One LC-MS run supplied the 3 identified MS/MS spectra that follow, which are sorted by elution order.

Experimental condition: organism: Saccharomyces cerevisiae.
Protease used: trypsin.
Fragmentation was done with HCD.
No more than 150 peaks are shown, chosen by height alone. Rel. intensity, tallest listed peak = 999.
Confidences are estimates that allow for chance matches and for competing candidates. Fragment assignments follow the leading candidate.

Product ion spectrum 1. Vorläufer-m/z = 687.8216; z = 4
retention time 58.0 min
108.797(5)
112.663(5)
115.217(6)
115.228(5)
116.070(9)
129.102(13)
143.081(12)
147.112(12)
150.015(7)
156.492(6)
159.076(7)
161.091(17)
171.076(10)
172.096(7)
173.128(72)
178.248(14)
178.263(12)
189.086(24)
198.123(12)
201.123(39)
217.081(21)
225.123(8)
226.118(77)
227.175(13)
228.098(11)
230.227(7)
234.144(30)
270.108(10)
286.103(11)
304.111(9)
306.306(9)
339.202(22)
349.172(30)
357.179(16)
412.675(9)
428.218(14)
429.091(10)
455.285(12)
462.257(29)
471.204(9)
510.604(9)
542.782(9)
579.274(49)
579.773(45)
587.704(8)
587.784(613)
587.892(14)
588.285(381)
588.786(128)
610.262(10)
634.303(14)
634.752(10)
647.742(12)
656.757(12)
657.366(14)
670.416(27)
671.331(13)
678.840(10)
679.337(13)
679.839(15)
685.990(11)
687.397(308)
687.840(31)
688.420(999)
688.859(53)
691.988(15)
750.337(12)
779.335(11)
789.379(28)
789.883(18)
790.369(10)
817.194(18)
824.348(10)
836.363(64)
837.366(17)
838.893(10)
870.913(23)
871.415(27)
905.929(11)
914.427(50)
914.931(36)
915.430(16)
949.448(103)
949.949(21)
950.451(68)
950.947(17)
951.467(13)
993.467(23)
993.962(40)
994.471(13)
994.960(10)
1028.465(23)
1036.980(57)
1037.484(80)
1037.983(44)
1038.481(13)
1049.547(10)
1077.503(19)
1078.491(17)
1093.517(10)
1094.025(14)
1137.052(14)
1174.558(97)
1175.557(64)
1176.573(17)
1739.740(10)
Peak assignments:
- 129.10: y1-H2O
- 147.11: y1
- 161.09: a2
- 171.08: b2-H2O
- 189.09: b2
- 286.10: b3-H2O
- 304.11: b3
- 789.38: y14^2
- 789.88: y14^2 13C
- 870.91: y15^2
- 871.42: y15^2 13C
- 914.43: y16^2
- 914.93: y16^2 13C
- 915.43: y16^2 13C2
- 993.47: y18^2
- 993.96: y18^2 13C
- 994.47: y18^2 13C2
- 1028.47: y19-NH3^2
- 1036.98: y19^2
- 1037.48: y19^2 13C
- 1037.98: y19^2 13C2
- 1038.48: y19^2 13C3
- 1049.55: y10
- 1093.52: y20^2
- 1094.03: y20^2 13C
Suggested sequence: STDTASLSSASYNNYHTHHTAANLGK 90%
Chemical formula: C115H174N36O43; Monoisotopic mass: 2747.2535 Da; Precursor mass error: +1.4 ppm; Intensity explained: 13%; Backbone bonds with an ion: 10 of 25; Residues the ladder does not order: S1-T2, T4-S6, S9-A10, N13-H16, T17-G25

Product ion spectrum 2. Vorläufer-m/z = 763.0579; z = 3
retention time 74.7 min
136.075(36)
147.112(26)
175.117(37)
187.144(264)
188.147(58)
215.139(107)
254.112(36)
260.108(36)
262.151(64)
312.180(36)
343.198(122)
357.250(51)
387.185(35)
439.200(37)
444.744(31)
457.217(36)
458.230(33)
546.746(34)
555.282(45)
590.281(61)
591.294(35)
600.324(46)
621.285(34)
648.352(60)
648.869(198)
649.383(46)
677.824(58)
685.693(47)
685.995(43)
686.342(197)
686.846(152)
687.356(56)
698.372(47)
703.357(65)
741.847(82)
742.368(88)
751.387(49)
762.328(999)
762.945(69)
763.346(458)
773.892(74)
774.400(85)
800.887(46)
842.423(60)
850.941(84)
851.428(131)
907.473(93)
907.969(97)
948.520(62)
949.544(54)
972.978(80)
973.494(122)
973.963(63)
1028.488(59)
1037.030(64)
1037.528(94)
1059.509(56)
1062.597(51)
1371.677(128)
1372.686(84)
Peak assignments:
- 147.11: y1
- 187.14: a2
- 188.15: a2 13C
- 215.14: b2
- 260.11: internal QM
- 343.20: b3
- 387.19: y3-H2O
- 457.22: b4-NH3
- 590.28: y5
- 677.82: y12-NH3^2
- 686.34: y12^2
- 686.85: y12^2 13C
- 703.36: y6
- 742.37: y13-NH3^2
- 842.42: y15-NH3^2
- 850.94: y15^2
- 907.47: y16^2
- 907.97: y16^2 13C
- 972.98: y17^2
- 1028.49: y18-NH3^2
- 1037.03: y18^2
- 1037.53: y18^2 13C
- 1059.51: y9
- 1371.68: y12
- 1372.69: y12 13C
Suggested sequence: TLQMLTVEPSKNNQIANEEK 90%
Chemical formula: C96H163N27O35S; Monoisotopic mass: 2286.1526 Da; Precursor mass error: -0.3 ppm; Intensity explained: 39%; Backbone bonds with an ion: 9 of 19; Residues the ladder does not order: T1-L2, T6-E8, P9-K11, N12-Q14, A16-E19

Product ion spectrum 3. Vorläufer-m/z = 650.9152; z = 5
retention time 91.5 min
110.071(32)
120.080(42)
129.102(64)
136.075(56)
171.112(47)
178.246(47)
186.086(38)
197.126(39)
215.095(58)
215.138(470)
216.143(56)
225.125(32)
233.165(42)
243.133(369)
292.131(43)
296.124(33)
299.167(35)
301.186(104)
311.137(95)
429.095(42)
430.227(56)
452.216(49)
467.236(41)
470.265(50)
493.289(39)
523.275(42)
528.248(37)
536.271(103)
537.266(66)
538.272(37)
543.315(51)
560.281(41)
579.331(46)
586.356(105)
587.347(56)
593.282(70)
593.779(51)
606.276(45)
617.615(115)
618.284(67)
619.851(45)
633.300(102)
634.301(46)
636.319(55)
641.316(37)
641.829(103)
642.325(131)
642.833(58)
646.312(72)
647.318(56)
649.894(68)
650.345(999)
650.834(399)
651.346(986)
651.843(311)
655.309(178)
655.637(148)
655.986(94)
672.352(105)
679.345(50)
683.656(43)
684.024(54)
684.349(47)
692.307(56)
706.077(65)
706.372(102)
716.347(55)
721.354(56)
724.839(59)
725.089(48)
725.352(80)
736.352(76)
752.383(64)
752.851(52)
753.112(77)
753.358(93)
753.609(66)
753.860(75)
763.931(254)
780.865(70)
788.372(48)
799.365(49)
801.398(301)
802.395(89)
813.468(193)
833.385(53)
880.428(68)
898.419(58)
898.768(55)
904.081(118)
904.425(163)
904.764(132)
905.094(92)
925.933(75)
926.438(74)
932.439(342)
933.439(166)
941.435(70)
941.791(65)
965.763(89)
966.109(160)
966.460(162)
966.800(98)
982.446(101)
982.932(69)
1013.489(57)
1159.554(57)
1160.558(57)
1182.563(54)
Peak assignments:
- 110.07: imm. H
- 129.10: y1-H2O
- 136.08: imm. Y
- 215.14: a2
- 216.14: a2 13C
- 225.13: b2-H2O
- 243.13: b2
- 301.19: y3
- 430.23: y4
- 523.28: y9^2
- 543.32: y5
- 672.35: y6
- 801.40: y7
- 802.40: y7 13C
- 904.08: y23^3
- 932.44: y8
- 933.44: y8 13C
- 965.76: y25^3
- 1159.55: y10
- 1160.56: y10 13C
Suggested sequence: LELGQGQYHSIEHYALHDNIMEEIEGPK 90%
Chemical formula: C143H216N38O47S; Monoisotopic mass: 3249.5401 Da; Precursor mass error: -0.1 ppm; Intensity explained: 23%; Backbone bonds with an ion: 11 of 27; Residues the ladder does not order: L1-E2, G4-Q5, G6-D18, G26-K28